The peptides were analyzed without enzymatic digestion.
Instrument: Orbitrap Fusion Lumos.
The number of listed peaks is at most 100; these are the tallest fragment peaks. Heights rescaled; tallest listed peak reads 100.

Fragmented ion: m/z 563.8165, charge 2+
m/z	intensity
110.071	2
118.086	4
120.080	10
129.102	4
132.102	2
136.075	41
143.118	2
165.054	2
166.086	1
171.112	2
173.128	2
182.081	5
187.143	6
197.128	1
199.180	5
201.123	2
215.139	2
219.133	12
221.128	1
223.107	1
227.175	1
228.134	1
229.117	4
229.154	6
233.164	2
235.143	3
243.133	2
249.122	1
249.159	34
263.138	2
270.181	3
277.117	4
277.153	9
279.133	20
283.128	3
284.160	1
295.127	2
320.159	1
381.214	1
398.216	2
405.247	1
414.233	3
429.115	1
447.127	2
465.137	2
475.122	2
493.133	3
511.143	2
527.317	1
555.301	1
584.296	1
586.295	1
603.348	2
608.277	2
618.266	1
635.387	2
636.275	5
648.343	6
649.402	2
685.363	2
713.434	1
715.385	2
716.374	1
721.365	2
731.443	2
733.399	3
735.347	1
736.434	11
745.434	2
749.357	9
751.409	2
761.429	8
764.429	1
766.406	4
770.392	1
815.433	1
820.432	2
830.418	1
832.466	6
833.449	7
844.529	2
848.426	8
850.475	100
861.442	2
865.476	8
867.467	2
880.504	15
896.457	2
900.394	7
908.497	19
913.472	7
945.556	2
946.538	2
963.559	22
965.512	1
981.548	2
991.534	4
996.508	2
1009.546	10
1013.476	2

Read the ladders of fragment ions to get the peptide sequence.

With a charge of 2+, the precursor at m/z 563.8165 amounts to 1125.618 Da as a neutral molecule.

y series (read from the C-terminus; start 19.018, water plus a proton):
y1 118.086: +99.068 = V
y2 219.133: +101.047 = T
y 635.387: +416.254 = a gap, not read here
y 736.434: +101.047 = T
y 850.475: +114.041 = N
y 963.559: +113.084 = L/I
Delta (MH+ - last y): 163.07 = Y

Reading the b ions from the N-terminus, with a proton (1.007) as the start:
b2 277.153: +276.146 = a gap that could be L/I + Y
b 648.343: +371.190 = a gap, not read here
b 761.429: +113.086 = L/I
b 908.497: +147.068 = F
b 1009.546: +101.049 = T
Gap between the last b ion and the whole peptide (MH+, less water): 99.07 = V

Across the two ladders, b 648.343 to the complement of y 635.387: 156.10 = R

So the match is YLNTRLFTV, and its mass works out to 1125.618 Da. Telling L from I takes more than these masses.

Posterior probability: 0.99
Matched peaks: 118.09 [y1], 120.08 [immonium F], 136.08 [immonium Y], 201.12 [y2-H2O], 219.13 [y2], 221.13 [FT-CO internal], 228.13 [LN internal], 249.12 [FT internal], 249.16 [a2], 277.15 [b2], 381.21 [b6++], 555.30 [precursor-NH3++], 635.39 [y5], 648.34 [b5], 736.43 [y6], 761.43 [b6], 832.47 [y7-H2O], 833.45 [y7-NH3], 850.48 [y7], 880.50 [a7], 908.50 [b7], 945.56 [y8-H2O], 946.54 [y8-NH3], 963.56 [y8], 981.55 [a8], 991.53 [b8-H2O], 1009.55 [b8]